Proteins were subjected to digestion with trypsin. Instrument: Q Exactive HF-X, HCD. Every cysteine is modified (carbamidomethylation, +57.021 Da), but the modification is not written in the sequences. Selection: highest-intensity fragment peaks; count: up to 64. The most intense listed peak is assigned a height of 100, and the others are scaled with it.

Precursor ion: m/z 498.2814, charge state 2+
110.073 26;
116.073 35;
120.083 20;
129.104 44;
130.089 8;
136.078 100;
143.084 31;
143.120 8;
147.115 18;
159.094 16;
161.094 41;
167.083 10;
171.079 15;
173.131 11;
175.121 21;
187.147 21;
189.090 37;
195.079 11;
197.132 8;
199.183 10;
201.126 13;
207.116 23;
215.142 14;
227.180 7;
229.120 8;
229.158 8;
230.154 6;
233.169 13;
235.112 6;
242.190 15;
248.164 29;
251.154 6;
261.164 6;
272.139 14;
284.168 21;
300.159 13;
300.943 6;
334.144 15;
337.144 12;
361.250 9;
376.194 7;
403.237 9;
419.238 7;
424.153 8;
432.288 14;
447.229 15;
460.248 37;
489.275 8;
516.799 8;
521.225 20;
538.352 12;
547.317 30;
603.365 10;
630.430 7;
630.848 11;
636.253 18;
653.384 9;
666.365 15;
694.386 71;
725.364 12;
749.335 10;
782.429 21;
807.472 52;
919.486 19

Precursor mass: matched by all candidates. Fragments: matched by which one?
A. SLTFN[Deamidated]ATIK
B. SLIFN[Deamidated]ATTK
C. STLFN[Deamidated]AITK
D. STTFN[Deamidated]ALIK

Final answer: C, STLFN[Deamidated]AITK. Matching b and y ions: 6 for A, 3 for B, 8 for C and 3 for D.

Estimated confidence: 99%
Explained peaks:
m/z 120.083: F immonium
m/z 129.104: y1-H2O
m/z 130.089: y1-NH3
m/z 147.115: y1
m/z 161.094: a2
m/z 171.079: b2-H2O
m/z 189.090: b2
m/z 230.154: y2-H2O
m/z 248.164: y2
m/z 284.168: b3-H2O
m/z 300.159: internal-N[Deamidated]AI
m/z 334.144: internal-FN[Deamidated]A
m/z 361.250: y3
m/z 376.194: internal-LFN[Deamidated]
m/z 432.288: y4
m/z 447.229: internal-LFN[Deamidated]A
m/z 489.275: prec-H2O++
m/z 547.317: y5
m/z 694.386: y6
m/z 807.472: y7